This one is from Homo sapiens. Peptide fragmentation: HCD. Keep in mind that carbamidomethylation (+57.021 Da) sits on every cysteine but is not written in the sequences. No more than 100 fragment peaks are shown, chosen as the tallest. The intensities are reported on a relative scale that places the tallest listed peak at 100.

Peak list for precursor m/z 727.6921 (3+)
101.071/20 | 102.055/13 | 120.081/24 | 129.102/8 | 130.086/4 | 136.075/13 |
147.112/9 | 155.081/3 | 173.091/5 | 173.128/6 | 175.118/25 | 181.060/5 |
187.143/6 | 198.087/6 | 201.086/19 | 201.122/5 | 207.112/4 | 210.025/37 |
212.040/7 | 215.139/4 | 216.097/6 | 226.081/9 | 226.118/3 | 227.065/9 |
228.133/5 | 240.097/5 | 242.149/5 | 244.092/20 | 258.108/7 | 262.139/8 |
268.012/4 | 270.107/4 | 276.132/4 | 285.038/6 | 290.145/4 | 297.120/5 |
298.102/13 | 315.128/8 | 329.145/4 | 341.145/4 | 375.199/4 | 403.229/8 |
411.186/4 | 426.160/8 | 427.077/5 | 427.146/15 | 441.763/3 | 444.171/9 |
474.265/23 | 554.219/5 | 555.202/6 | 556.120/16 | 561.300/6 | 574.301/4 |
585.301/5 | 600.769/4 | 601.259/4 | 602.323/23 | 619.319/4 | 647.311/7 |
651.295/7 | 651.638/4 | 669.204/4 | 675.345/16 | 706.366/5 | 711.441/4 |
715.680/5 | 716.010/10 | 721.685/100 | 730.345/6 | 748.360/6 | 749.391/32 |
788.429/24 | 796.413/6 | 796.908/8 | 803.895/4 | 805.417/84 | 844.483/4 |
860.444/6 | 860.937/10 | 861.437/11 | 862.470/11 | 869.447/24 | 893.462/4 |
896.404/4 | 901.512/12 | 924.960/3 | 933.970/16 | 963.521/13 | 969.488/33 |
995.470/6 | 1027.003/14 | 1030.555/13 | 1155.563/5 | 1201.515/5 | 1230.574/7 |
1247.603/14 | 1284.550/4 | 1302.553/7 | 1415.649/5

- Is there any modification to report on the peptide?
  Modifications to report: none.

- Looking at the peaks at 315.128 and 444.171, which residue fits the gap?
  The two peaks differ by 129.043; this matches glutamate (E), residue mass 129.043.

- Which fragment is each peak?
  175.118 y1 +R, 290.145 y2 +D, 403.229 y3 +L, 474.265 y4 +A, 602.323 y5 +Q, 749.391 y6 +F, 375.199 y6(2+), 862.470 y7 +L, 963.521 y8 +T, 706.366 y11(2+) +RYE, 805.417 y13(2+) +PT, 869.447 y14(2+) +Q, 933.970 y15(2+) +E, 969.488 y16(2+) +A, 1027.003 y17(2+) +D, 244.092 b2 +QD, 315.128 b3 +A, 444.171 b4 +E, 585.301 y5-NH3, 796.413 y13-H2O(2+), 796.908 y13-NH3(2+), 860.444 y14-H2O(2+), 860.937 y14-NH3(2+), 924.960 y15-H2O(2+), 226.081 b2-H2O, 227.065 b2-NH3, 297.120 b3-H2O, 298.102 b3-NH3, 426.160 b4-H2O, 427.146 b4-NH3, 554.219 b5-H2O, 555.202 b5-NH3, 1201.515 b10-NH3, 600.769 b10-H2O(2+), 601.259 b10-NH3(2+), 1302.553 b11-NH3, 651.295 b11-H2O(2+), 1415.649 b12-NH3, 101.071 a1, 216.097 a2, 721.685 prec-H2O(3+), 173.091 int AE-CO, 187.143 int TL-CO, 201.086 int AE, 215.139 int TL, 226.118 int QP, 240.097 int EQ-H2O, 258.108 int EQ, 276.132 int FQ, 329.145 int AEQ, 647.311 int PTRYE, 748.360 int PTRYET, 102.055 Imm-E, 120.081 Imm-F, 136.075 Imm-Y, 861.437 y14-NH3(2+) iso1

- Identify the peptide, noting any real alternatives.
  QDAEQPTRYETLFQALDR 99%

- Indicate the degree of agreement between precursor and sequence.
  We calculate m/z 727.6905, so the error is +2.1 ppm.

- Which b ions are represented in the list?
  b2, b3 and b4.

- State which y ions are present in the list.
  y1, y2, y3, y4, y5, y6, y7, y8, y11, y13, y14, y15, y16 and y17.

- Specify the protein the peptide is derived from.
  Mitochondrial adenyl nucleotide antiporter SLC25A24 (SLC25A24, Q6NUK1), residues 16 to 33.